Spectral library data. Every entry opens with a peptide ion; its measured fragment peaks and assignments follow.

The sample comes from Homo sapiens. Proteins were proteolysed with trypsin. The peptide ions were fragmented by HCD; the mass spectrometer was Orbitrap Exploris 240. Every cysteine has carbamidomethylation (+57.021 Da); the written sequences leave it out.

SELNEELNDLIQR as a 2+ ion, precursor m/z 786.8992
BEGIN PEAKS
171.0769	10.88;
171.1135	14.94;
175.1190	39.01 "y1";
189.0871	44.68 "a2";
201.1245	6.96;
215.1391	9.81;
217.0820	100.00 "b2";
228.1340	21.53 "internal LN";
230.1141	21.11;
244.0934	17.00 "internal NE";
258.1089	7.60;
258.1455	12.84;
272.1609	7.07;
276.1560	14.16;
303.1772	33.86 "y2";
312.1554	7.01 "b3-H2O";
330.1658	14.28 "b3";
357.1757	10.41 "internal ELN";
373.1369	10.53 "internal NEE";
375.2230	9.99;
416.2627	23.91 "y3";
529.3468	39.40 "y4";
556.2302	7.18 "b5-NH3";
573.2515	9.44 "b5";
575.3397	7.34;
644.3759	25.44 "y5";
656.3472	8.79;
741.3905	6.83 "y6-NH3";
758.4164	67.43 "y6";
871.5016	85.99 "y7";
982.5402	10.57 "y8-H2O";
1000.5429	82.23 "y8";
1046.5747	7.09;
1111.5747	14.06 "y9-H2O";
1129.5826	61.18 "y9";
1174.6304	6.96;
1226.5947	16.14 "y10-NH3";
1243.6263	69.34 "y10";
1311.6864	6.81;
1356.7164	17.74 "y11"
END PEAKS
Match confidence: confident

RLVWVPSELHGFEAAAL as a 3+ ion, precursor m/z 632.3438
BEGIN PEAKS
157.1343	11.21;
159.0927	13.38 "Imm-W";
175.1192	14.15;
185.1653	14.01;
200.1398	7.00;
201.1245	10.22;
203.1393	48.24 "y2";
210.0228	8.53;
258.1613	7.19;
261.1584	7.07;
430.0876	7.65;
471.2064	7.03;
555.3408	19.49 "b4";
595.3467	7.32;
609.3456	30.37 "b10^2";
626.4177	19.40 "a5";
637.8562	63.04 "b11^2";
654.4105	46.73 "b5";
655.4230	12.04;
697.3958	26.64;
697.8953	27.22;
699.3704	7.67;
711.3881	26.00 "b12^2";
711.8870	34.52 "b12^2 M+1";
761.9095	21.26;
764.3182	9.97;
768.3795	8.33;
775.9102	100.00 "b13^2";
797.4169	6.77;
802.9222	8.39 "b14-NH3^2";
811.4307	80.57 "b14^2";
834.4339	8.61;
846.9532	28.78 "b15^2";
897.4199	13.32;
967.5336	35.72 "b8";
968.5004	18.15;
1039.4932	9.52;
1080.6254	56.20 "b9";
1217.6929	10.24 "b10";
1218.6649	7.07
END PEAKS
Match confidence: confident